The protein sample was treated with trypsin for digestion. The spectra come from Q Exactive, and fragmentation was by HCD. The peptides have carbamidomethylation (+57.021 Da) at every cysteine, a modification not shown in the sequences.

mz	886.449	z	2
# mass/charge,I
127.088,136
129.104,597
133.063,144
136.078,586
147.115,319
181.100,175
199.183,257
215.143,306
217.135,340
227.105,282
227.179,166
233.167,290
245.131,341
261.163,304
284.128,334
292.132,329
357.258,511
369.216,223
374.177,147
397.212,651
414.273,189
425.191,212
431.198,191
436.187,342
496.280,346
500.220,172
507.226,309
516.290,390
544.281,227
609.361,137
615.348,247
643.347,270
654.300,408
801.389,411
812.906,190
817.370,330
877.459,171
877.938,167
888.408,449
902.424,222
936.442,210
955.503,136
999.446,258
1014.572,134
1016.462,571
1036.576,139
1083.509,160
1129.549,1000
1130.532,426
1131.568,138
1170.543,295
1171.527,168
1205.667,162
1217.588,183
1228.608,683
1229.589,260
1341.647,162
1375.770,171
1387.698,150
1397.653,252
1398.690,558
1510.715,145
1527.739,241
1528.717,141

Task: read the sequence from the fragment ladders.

The uncharged mass of the precursor at m/z 886.449 (2+) is 1770.883 Da.

Series: y; read from: C-terminus; start: water plus a proton (19.018):
y1 147.115: +128.097 = K
y3 436.187: +289.072 = maybe C(+57.02) + E; order not shown
y4 507.226: +71.039 = A
y5 654.300: +147.074 = F
y6 817.370: +163.070 = Y
y7 888.408: +71.038 = A
y8 1016.462: +128.054 = Q
y9 1129.549: +113.087 = L/I
y10 1228.608: +99.059 = V
y? 1527.739: +299.131 = residues not identified by this step
From the final y ion to the whole peptide (MH+): 244.15 = residues not identified by this step

b series, N-terminal residue first, counted from a proton (1.007):
b2 245.131: +244.124 = maybe F + P, or L/I + M; order not shown
b3 374.177: +129.046 = E
b4 431.198: +57.021 = G
b5 544.281: +113.083 = L/I
b6 643.347: +99.066 = V

These steps get as far as <244.124>EGLVLQAYFA<289.072>K, leaving the gaps open. L is written for L/I.

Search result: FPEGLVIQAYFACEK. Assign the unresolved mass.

244.124: FP, 244.121 by calculation
289.072: C(cam)E, 289.073 by calculation
Its calculated mass is 1770.865 Da, and the precursor gives 1770.883.

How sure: 0.99
Peak labels: 129.104 (y1-H2O), 136.078 (imm(Y)), 147.115 (y1), 217.135 (a2), 227.105 (internal PE), 245.131 (b2), 284.128 (internal PEG), 374.177 (b3), 397.212 (internal PEGL), 431.198 (b4), 436.187 (y3), 496.280 (internal PEGLV), 500.220 (y8-NH3 2+), 507.226 (y4), 516.290 (a5), 544.281 (b5), 643.347 (b6), 654.300 (y5), 812.906 (y14 2+), 817.370 (y6), 877.459 (precursor-H2O 2+), 877.938 (precursor-NH3 2+), 888.408 (y7), 999.446 (y8-NH3), 1016.462 (y8), 1129.549 (y9), 1228.608 (y10), 1398.690 (y12), 1510.715 (y13-NH3), 1527.739 (y13)